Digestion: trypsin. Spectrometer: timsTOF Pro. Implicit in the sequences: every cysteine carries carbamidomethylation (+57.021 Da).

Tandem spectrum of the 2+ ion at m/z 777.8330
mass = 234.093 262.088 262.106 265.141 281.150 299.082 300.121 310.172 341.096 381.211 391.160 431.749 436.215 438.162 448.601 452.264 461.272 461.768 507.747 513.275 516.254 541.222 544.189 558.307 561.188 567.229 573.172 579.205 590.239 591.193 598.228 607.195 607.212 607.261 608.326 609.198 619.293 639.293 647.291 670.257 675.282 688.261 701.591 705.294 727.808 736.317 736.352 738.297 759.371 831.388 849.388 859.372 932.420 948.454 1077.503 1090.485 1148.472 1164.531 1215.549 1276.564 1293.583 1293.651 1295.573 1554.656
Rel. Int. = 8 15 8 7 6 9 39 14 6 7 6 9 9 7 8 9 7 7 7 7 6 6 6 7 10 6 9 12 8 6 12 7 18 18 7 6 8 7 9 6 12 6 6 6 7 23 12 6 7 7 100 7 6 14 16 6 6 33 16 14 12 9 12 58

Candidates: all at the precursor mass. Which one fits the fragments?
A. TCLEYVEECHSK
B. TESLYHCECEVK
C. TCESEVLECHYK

C

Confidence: 0.99
Peaks accounted for:
234.093 → a2
262.088 → b2
310.172 → y2
579.205 → a5
590.239 → y4-NH3
607.195 → b5
607.261 → y4
647.291 → y10(2+)
688.261 → b6-H2O
736.317 → y5
831.388 → y6-H2O
849.388 → y6
948.454 → y7
1077.503 → y8
1164.531 → y9
1276.564 → y10-NH3
1293.583 → y10
1554.656 → parent